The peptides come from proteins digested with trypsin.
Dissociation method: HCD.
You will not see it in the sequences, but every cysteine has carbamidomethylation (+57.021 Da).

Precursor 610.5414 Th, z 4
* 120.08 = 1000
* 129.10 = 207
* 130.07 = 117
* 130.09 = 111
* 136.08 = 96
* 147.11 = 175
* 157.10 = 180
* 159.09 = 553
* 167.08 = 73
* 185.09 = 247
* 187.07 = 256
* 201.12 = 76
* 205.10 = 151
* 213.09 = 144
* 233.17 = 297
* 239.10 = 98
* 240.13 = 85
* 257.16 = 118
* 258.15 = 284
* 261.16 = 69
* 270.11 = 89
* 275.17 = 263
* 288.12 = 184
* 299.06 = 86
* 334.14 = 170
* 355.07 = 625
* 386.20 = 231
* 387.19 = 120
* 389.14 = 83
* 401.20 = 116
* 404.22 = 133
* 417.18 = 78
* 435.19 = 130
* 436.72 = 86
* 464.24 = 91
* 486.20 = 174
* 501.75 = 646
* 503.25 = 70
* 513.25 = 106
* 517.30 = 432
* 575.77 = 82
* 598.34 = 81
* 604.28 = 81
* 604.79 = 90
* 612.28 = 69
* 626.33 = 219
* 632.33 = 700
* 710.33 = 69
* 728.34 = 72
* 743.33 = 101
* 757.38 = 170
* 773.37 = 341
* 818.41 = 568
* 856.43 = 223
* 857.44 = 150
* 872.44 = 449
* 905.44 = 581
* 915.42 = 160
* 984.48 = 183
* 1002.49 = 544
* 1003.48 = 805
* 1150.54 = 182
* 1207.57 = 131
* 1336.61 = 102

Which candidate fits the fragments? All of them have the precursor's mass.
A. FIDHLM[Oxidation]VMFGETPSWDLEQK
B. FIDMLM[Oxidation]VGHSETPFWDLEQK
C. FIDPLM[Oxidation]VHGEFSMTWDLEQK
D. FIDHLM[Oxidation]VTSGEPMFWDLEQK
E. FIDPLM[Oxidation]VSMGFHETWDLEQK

A; FIDHLM[Oxidation]VMFGETPSWDLEQK. Matched ions (b and y): 22 for A, 7 for B, 7 for C, 13 for D and 7 for E.

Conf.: confident
Fragment matches: imm(F) = 120.08, y1-H2O = 129.10, y1-NH3 = 130.09, y1 = 147.11, PS-CO internal = 157.10, imm(W) = 159.09, PS-H2O internal = 167.08, PS internal = 185.09, GE internal = 187.07, FG internal = 205.10, a2 = 233.17, y2-H2O = 257.16, y2-NH3 = 258.15, b2 = 261.16, GET-H2O internal = 270.11, y2 = 275.17, GET internal = 288.12, FGE internal = 334.14, y3-H2O = 386.20, b6++ = 387.19, SWD internal = 389.14, y6-NH3++ = 401.20, y3 = 404.22, FGET internal = 435.19, b7++ = 436.72, PSWD internal = 486.20, y8++ = 501.75, b4 = 513.25, y4 = 517.30, b9++ = 575.77, b10++ = 604.28, b10++ 13C = 604.79, b5 = 626.33, y5 = 632.33, b12-H2O++ = 710.33, b6 = 773.37, y6 = 818.41, b7 = 872.44, y7 = 905.44, y8-H2O = 984.48, y8 = 1002.49, b8 = 1003.48, b9 = 1150.54, b10 = 1207.57, b11 = 1336.61